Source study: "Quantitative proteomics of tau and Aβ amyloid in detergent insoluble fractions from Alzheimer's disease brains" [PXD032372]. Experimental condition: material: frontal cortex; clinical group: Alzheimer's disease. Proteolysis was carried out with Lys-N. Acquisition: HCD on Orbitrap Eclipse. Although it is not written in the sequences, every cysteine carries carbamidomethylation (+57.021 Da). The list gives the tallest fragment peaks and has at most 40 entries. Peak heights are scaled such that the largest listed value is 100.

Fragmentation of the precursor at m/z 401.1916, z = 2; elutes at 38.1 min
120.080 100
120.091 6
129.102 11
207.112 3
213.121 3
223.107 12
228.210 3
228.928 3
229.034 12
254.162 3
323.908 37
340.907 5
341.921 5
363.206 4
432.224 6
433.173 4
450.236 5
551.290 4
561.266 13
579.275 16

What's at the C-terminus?
Glycine (G).

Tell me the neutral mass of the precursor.
Take the m/z, subtract 1.00728, multiply what remains by 2, and you get 800.369 Da.

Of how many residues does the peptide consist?
Residue count: 7.

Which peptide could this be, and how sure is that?
KSFSEFG (0.95)

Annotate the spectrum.
y_2 223.107, b_3 363.206, b_4 450.236, b_5 579.275, b_4-18 432.224, b_5-18 561.266, immonium F 120.080

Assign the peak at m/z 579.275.
For m/z 579.275, the assignment is b_5: the first 5 residues (KSFSE), charge 1+.